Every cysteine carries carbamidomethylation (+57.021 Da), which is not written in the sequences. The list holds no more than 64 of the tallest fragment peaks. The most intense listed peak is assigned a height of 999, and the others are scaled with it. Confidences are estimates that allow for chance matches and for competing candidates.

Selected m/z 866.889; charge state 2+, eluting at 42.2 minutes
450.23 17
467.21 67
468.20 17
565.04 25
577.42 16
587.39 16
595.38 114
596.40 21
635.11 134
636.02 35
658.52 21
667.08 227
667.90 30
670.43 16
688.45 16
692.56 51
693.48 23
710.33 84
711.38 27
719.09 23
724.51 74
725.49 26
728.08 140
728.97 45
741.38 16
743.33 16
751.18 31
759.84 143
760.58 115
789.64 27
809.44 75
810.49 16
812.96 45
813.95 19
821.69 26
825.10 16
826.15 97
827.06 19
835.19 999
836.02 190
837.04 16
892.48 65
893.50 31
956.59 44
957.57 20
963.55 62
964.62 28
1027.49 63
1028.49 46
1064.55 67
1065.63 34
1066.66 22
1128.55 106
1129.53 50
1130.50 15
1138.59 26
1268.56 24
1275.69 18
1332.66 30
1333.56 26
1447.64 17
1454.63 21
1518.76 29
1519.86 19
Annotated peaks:
- y3, 467.21
- y3 isotope, 468.20
- y9^2, 565.04
- y4, 595.38
- y4 isotope, 596.40
- y11^2, 667.08
- y5, 710.33
- y5 isotope, 711.38
- y12^2, 724.51
- y13^2, 759.84
- y6, 809.44
- y6 isotope, 810.49
- y7, 956.59
- y7 isotope, 957.57
- y8, 1027.49
- y8 isotope, 1028.49
- y9, 1128.55
- y9 isotope, 1129.53
- b11, 1138.59
- y11, 1332.66
- y11 isotope, 1333.56
- y13, 1518.76
- y13 isotope, 1519.86
Peptide call: TIADGFTAM[Oxidation]VDKCCK
Confidence in the match: almost certain, 99%
Runners-up: none found
PTMs: oxidation on M9 | Molecular formula: C71H117N19O25S3 | Calculated mass: 1731.7630 Da | Cleavages seen: 10 of 14 | From protein: Albumin (ALB, P19121) | Protein positions: 574-588 | Observed mass: 1731.763 Da | Stretches of unproven order: T1-I2, G5-F6, C13-K15

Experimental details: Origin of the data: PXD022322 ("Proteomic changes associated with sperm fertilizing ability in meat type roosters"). This sample is of Gallus gallus origin. Sample conditions: material: spermatozoa. The protease used was trypsin. MS used: LTQ Orbitrap Velos. Fragment masses are of low resolution, good to about 0.5 m/z.